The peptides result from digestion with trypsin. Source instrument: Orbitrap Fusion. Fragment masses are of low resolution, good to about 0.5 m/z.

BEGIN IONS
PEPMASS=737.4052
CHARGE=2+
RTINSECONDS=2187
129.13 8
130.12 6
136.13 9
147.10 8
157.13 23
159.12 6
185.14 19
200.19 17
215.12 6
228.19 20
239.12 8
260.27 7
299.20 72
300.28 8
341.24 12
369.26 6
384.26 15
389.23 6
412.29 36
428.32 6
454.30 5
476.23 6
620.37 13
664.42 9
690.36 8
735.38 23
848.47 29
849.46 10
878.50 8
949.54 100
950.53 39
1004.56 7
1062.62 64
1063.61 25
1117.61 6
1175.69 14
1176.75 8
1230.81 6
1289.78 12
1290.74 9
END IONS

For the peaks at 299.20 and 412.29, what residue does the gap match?
The gap amounts to 113.09; the matching residue is leucine or isoleucine (L/I) at residue mass 113.08.

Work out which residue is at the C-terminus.
Lysine [K].

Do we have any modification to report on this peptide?
Yes. Reportable: carbamidomethylation on C9.

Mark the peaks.
129.13 -> y1-H2O; 147.10 -> y1; 157.13 -> a2; 185.14 -> b2; 260.27 -> y2; 299.20 -> b3; 384.26 -> a4; 389.23 -> y3; 412.29 -> b4; 620.37 -> y5; 735.38 -> y6; 848.47 -> y7; 849.46 -> y7 M+1; 949.54 -> y8; 950.53 -> y8 M+1; 1062.62 -> y9; 1063.61 -> y9 M+1; 1175.69 -> y10; 1176.75 -> y10 M+1; 1289.78 -> y11; 1290.74 -> y11 M+1

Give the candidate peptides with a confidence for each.
AINLITLDC[+57.0215]AEIK
Match probability: 99%

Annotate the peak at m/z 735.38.
The ion y6 accounts for m/z 735.38: the last 6 residues (DCAEIK), charge 1+.

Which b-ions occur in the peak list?
b2, b3 and b4.